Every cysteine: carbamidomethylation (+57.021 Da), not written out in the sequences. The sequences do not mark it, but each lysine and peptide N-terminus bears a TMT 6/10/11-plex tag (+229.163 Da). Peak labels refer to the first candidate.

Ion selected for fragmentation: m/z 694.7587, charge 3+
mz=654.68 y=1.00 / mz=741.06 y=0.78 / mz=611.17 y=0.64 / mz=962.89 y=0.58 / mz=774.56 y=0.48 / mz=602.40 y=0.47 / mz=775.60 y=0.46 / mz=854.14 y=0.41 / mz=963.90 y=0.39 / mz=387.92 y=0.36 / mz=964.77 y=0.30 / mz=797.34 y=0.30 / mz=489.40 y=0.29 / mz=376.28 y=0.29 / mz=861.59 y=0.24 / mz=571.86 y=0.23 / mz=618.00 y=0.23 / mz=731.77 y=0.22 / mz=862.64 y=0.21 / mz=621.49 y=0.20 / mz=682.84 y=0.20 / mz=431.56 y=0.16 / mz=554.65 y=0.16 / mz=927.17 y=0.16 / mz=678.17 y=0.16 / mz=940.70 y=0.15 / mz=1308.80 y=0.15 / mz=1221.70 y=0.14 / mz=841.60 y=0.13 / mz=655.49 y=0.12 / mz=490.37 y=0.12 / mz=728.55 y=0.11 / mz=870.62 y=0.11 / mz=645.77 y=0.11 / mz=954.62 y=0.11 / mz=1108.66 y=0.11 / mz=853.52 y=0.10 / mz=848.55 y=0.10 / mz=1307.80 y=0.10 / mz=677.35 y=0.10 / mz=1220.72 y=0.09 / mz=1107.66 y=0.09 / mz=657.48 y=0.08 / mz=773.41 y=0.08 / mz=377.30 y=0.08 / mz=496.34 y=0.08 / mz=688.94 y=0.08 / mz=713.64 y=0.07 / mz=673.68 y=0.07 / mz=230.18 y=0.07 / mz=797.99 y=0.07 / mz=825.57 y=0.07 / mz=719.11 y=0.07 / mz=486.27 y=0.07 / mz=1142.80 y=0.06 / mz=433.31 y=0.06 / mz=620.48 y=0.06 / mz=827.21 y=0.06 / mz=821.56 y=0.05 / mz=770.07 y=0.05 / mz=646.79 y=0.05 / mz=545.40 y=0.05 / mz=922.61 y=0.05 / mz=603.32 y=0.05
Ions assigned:
774.56  y4
602.40  b6-H2O^2
854.14  b10^2
376.28  y1
861.59  y5
1308.80  b7
1221.70  b6
1108.66  b5
773.41  b2
377.30  y1 M+1
688.94  precursor-H2O^3
Top candidate: WKSFTLSRIQ[Deamidated]K
Posterior probability: 50%
Other contenders: WKSFTLSR[Deamidated]IQK [20%]
The fragments leave the site open.

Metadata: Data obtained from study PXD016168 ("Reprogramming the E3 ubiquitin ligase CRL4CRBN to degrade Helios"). Taxonomy: Homo sapiens. Conditions of this sample: run type: fraction series; strain: Jurkat; material: cells; health: T-cell acute lymphoblastic leukemia cell line; time: 4 hours; tmt channels: vehicle (DMSO) x3, ALV1 1 µM, ALV2 1 µM; fraction: 16. For digestion, trypsin was used. Spectra were acquired by CID fragmentation; the instrument was Orbitrap Fusion Lumos. Expect fragment mass errors of up to 0.5 m/z.